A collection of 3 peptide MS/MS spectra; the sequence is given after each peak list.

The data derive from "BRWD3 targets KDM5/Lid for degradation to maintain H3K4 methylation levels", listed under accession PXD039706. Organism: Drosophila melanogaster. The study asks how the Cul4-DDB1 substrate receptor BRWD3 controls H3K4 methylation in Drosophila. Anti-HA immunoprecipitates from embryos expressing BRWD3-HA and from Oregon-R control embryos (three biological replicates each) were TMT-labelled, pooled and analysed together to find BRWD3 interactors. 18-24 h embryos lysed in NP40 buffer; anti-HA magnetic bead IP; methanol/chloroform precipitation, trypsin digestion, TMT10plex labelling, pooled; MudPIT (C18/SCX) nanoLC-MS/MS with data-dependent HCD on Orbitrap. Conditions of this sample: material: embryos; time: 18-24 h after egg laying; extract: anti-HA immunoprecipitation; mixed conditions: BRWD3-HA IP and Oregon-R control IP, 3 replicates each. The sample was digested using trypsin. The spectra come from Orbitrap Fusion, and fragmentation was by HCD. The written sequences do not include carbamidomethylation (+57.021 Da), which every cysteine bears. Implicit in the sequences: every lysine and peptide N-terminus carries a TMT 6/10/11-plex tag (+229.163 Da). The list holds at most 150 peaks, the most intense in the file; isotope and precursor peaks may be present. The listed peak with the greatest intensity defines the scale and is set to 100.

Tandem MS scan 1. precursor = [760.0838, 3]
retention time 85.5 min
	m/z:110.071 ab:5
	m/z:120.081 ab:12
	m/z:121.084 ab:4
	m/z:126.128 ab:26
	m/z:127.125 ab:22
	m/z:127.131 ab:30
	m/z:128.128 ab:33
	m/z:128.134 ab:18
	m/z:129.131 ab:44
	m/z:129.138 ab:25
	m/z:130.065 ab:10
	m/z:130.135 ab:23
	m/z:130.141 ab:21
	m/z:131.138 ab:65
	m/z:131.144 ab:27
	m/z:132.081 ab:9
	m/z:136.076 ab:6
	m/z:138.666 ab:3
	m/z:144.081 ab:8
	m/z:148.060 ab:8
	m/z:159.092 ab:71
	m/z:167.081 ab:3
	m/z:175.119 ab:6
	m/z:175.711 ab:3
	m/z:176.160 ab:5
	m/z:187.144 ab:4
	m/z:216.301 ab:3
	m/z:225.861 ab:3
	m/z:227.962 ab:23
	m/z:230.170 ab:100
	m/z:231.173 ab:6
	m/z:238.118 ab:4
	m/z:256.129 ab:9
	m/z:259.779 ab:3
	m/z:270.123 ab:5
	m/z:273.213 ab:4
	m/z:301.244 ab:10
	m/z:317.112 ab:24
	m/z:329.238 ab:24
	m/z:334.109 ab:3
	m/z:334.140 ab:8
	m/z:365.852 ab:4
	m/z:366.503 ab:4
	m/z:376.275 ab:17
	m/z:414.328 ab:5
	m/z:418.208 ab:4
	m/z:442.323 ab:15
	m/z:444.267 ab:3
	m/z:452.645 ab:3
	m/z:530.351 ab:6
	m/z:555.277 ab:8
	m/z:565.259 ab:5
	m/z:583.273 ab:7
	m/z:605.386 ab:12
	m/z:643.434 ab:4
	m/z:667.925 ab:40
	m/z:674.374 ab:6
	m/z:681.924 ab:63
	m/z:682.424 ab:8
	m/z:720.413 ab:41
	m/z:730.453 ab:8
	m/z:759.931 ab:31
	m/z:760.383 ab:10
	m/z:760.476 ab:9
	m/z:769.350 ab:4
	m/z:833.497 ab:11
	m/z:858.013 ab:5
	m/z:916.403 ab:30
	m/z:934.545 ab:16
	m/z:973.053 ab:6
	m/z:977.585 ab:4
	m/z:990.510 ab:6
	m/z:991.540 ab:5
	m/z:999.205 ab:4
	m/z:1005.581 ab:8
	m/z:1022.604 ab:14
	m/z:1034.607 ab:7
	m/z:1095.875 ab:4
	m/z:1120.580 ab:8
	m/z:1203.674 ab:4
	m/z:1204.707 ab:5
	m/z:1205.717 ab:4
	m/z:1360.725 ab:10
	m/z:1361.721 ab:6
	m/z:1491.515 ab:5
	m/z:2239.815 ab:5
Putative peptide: VLYDLTAKPPGTTEWE 99%
Modifications: only the fixed ones
Taxon: Drosophila melanogaster
Annotation:
148.060	y1+
334.140	y2+
916.403	y8+
329.238	b1+
442.323	b2+
605.386	b3+
720.413	b4+
833.497	b5+
934.545	b6+
1005.581	b7+
681.924	b8++
730.453	b9++
858.013	b12++
973.053	b14++
301.244	a1+
414.328	a2+
977.585	a7+
238.118	int(PGT-H2O)
256.129	int(PGT)
530.351	int(TAK)
583.273	int(PPGTTE)
643.434	int(LTAK)
136.076	imm Y
159.092	imm W
230.170	cleaved tag
126.128	reporter
127.125	reporter
127.131	reporter
128.128	reporter
128.134	reporter
129.131	reporter
129.138	reporter
130.135	reporter
130.141	reporter
131.138	reporter
131.144	reporter
231.173	cleaved tag M+1
682.424	b8++ M+1

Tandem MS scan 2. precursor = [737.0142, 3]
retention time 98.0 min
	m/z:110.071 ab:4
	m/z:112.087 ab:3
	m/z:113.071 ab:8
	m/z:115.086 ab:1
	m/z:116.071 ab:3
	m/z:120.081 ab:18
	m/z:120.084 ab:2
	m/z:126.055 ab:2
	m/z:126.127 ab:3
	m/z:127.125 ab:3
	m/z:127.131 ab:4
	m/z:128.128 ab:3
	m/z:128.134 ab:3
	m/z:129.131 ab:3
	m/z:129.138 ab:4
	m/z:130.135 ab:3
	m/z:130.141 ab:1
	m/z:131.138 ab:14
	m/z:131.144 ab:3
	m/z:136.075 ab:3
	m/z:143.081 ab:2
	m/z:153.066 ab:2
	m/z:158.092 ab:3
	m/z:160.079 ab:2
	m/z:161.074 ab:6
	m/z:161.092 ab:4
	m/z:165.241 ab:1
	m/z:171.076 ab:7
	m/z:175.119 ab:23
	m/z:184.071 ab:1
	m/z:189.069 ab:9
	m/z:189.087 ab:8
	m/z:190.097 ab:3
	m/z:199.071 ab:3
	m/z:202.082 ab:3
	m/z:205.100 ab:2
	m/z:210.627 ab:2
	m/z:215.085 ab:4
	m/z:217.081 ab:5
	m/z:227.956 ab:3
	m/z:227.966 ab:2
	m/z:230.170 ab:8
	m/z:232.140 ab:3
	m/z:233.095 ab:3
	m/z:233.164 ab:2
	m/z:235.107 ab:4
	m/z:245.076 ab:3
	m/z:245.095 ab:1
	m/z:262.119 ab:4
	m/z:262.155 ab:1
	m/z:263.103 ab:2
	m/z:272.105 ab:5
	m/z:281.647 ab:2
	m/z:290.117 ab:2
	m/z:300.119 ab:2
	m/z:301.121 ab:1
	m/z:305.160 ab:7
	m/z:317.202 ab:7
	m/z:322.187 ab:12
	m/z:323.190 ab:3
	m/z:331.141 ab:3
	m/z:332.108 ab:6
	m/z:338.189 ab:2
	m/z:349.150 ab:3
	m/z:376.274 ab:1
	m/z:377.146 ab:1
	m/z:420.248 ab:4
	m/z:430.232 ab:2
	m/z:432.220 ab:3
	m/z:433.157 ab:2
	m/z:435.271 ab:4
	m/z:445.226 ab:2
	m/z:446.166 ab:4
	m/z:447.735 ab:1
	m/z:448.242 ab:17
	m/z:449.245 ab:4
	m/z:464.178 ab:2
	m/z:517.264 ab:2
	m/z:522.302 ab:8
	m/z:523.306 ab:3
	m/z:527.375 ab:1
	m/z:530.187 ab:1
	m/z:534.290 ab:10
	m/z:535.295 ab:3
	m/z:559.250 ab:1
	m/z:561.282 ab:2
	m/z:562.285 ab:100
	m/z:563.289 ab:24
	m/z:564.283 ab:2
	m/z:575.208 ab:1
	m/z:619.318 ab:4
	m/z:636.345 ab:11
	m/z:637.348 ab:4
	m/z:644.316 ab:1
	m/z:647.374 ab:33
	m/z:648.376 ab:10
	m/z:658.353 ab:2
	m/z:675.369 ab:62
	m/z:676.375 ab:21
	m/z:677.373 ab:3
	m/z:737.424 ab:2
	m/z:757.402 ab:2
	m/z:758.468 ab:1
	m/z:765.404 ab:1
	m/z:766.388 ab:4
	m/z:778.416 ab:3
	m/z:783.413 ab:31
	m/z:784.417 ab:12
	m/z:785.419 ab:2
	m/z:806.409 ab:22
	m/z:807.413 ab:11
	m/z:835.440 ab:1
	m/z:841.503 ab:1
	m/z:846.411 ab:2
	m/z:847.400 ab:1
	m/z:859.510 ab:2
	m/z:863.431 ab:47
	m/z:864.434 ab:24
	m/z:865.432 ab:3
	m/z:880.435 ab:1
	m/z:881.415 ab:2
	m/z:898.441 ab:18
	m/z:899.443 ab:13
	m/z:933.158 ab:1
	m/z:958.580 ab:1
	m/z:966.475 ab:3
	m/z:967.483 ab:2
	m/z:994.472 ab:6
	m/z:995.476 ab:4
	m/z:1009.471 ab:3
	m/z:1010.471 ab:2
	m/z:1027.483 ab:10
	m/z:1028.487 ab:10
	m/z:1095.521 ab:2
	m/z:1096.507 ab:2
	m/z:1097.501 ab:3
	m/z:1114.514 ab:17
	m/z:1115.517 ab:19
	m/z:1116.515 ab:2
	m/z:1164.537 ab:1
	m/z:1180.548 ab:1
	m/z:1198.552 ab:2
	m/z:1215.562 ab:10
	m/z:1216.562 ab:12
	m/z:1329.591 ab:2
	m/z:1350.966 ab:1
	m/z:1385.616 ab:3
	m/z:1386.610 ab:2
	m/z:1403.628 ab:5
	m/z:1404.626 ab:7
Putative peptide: SMNIMGMTSEDFNSIFR 99%
Modifications: only the fixed ones
Annotation:
175.119	y1+
322.187	y2+
435.271	y3+
522.302	y4+
636.345	y5+
783.413	y6+
898.441	y7+
1027.483	y8+
1114.514	y9+
1215.562	y10+
1403.628	y12+
317.202	b1+
448.242	b2+
562.285	b3+
675.369	b4+
806.409	b5+
863.431	b6+
994.472	b7+
1095.521	b8+
158.092	y1-NH3+
305.160	y2-NH3+
619.318	y5-NH3+
765.404	y6-H2O+
766.388	y6-NH3+
880.435	y7-H2O+
1009.471	y8-H2O+
1096.507	y9-H2O+
1385.616	y12-H2O+
430.232	b2-H2O+
846.411	b6-NH3+
1164.537	b9-H2O+
420.248	a2+
534.290	a3+
647.374	a4+
778.416	a5+
835.440	a6+
966.475	a7+
161.074	int(MG-CO)
161.092	int(TS-CO)
171.076	int(TS-H2O)
184.071	int(NS-H2O)
189.069	int(MG)
189.087	int(TS)
199.071	int(SE-H2O)
202.082	int(NS)
205.100	int(MT-CO)
215.085	int(MT-H2O)
217.081	int(SE)
233.095	int(MT)
235.107	int(DF-CO)
245.076	int(ED)
262.119	int(FN)
263.103	int(DF)
272.105	int(GMT-H2O)
290.117	int(GMT)
331.141	int(FNS-H2O)
332.108	int(SED)
349.150	int(FNS)
377.146	int(DFN)
433.157	int(TSED)
464.178	int(DFNS)
112.087	imm R-NH3
120.081	imm F
230.170	cleaved tag
126.127	reporter
127.125	reporter
127.131	reporter
128.128	reporter
128.134	reporter
129.131	reporter
129.138	reporter
130.135	reporter
130.141	reporter
131.138	reporter
131.144	reporter
323.190	y2+ M+1
449.245	b2+ M+1
523.306	y4+ M+1
535.295	a3+ M+1
563.289	b3+ M+1
637.348	y5+ M+1
648.376	a4+ M+1
676.375	b4+ M+1
677.373	b4+ M+2
784.417	y6+ M+1
785.419	y6+ M+2
807.413	b5+ M+1
864.434	b6+ M+1
865.432	b6+ M+2
899.443	y7+ M+1
967.483	a7+ M+1
995.476	b7+ M+1
1010.471	y8-H2O+ M+1
1028.487	y8+ M+1
1115.517	y9+ M+1
1116.515	y9+ M+2
1216.562	y10+ M+1
1386.610	y12-H2O+ M+1
1404.626	y12+ M+1

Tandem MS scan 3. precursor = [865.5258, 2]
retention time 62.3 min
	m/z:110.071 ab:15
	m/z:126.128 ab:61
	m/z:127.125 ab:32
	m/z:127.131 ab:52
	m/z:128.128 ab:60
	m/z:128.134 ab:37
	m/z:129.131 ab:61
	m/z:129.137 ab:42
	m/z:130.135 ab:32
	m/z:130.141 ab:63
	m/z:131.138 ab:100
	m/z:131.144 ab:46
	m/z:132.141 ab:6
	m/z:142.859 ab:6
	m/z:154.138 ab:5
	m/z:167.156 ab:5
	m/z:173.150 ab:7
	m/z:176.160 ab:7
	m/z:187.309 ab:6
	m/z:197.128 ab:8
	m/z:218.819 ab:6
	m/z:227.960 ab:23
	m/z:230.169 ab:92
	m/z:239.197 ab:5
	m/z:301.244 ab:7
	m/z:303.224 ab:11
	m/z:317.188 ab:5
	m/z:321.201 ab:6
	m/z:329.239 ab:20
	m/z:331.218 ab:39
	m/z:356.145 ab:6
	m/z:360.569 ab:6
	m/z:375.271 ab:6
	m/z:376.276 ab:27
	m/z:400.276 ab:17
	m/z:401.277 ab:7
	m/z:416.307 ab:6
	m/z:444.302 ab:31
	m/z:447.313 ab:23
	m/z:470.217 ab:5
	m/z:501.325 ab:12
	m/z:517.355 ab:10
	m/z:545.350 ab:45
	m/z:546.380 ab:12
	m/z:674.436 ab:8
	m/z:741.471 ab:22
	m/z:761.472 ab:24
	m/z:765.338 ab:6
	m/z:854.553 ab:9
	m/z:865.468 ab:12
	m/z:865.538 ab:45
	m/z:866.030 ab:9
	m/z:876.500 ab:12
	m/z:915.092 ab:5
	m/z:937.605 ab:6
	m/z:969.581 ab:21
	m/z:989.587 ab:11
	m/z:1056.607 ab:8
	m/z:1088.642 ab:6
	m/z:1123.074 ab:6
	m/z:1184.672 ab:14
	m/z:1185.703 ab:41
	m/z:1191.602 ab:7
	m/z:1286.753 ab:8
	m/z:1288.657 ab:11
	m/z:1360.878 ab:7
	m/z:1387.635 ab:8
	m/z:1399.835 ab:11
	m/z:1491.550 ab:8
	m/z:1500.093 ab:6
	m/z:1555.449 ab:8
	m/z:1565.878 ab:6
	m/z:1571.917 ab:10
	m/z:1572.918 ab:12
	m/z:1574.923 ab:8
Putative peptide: TITPVLDSQVAK 99%
Modifications: only the fixed ones
Taxon: Drosophila melanogaster
Annotation:
376.276	y1+
447.313	y2+
546.380	y3+
674.436	y4+
761.472	y5+
876.500	y6+
989.587	y7+
1088.642	y8+
1185.703	y9+
1286.753	y10+
1399.835	y11+
331.218	b1+
444.302	b2+
545.350	b3+
741.471	b5+
854.553	b6+
969.581	b7+
1056.607	b8+
1184.672	b9+
303.224	a1+
416.307	a2+
517.355	a3+
197.128	int(PV)
230.169	cleaved tag
126.128	reporter
127.125	reporter
127.131	reporter
128.128	reporter
128.134	reporter
129.131	reporter
129.137	reporter
130.135	reporter
130.141	reporter
131.138	reporter
131.144	reporter
132.141	reporter M+1